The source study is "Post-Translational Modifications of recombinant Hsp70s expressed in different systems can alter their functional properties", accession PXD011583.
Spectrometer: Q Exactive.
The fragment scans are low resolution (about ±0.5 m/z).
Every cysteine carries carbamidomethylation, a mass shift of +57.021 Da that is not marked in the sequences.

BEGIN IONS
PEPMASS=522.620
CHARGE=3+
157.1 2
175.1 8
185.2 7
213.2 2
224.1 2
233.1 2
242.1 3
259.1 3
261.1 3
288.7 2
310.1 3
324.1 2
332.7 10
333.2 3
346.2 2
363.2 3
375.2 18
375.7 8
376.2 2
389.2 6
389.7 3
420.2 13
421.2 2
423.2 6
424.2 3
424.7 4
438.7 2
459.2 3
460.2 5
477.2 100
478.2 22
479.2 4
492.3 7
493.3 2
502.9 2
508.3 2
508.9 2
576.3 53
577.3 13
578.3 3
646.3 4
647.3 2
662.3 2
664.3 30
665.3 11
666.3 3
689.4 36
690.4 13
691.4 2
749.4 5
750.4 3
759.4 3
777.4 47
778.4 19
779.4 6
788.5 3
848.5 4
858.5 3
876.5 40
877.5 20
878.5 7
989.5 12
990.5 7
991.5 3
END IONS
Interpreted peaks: none
Proposed sequence: unknown
Neutral mass: 1564.838 Da